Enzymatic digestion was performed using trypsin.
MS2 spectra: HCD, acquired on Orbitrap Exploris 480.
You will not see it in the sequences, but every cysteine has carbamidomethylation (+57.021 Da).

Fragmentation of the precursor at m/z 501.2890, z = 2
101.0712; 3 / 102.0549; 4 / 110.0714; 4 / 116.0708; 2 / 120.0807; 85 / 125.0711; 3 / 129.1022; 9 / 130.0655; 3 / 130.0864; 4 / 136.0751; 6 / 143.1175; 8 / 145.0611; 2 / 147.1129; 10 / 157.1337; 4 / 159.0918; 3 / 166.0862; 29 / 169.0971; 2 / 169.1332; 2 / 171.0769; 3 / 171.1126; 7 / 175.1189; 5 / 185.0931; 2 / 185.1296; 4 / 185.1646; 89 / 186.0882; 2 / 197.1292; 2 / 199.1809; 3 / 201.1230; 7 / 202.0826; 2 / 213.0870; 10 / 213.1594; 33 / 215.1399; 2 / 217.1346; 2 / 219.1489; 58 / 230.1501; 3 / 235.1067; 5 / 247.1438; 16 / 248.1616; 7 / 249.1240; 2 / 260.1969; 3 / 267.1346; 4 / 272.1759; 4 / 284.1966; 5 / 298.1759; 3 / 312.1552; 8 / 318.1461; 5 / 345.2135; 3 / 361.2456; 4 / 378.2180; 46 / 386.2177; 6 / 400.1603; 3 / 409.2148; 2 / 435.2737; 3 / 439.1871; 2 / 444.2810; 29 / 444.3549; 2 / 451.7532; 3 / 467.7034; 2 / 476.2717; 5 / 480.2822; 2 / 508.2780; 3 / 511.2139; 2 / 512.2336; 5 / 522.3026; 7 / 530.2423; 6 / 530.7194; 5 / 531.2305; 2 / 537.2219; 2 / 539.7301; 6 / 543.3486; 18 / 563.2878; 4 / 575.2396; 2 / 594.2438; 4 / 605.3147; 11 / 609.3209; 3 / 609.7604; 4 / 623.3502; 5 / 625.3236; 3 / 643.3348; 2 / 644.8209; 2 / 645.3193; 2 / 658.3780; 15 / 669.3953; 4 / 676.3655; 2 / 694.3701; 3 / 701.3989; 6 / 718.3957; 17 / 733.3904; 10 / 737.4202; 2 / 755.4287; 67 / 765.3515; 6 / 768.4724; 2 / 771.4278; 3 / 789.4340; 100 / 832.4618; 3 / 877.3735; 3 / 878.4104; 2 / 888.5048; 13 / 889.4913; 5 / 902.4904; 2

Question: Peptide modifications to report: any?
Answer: Negative.

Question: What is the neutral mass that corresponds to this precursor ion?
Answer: 1000.563 Da, which is the difference m/z − 1.00728 multiplied by 2.

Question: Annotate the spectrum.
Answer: {"147.1129": "y1 +K", "248.1616": "y2 +T", "444.2810": "y4 +PV", "543.3486": "y5 +V", "272.1759": "y5²⁺", "658.3780": "y6 +D", "755.4287": "y7 +P", "378.2180": "y7²⁺", "902.4904": "y8 +F", "451.7532": "y8²⁺", "247.1438": "b2 +VF", "129.1022": "y1-H2O", "130.0864": "y1-NH3", "230.1501": "y2-H2O", "737.4202": "y7-H2O", "219.1489": "a2", "298.1759": "internal-PVT", "312.1552": "internal-PDV", "508.2780": "internal-PDVPV", "609.3209": "internal-PDVPVT", "120.0807": "F immonium"}

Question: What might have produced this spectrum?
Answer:
- VFPDVPVTK - firm, 99%
Probable co-eluting peptide: DFHHGPWGSGASTF [z=3] - y1 166.0862, y2 267.1346, b3 400.1603, b4 537.2219, b5 594.2438, b7 877.3735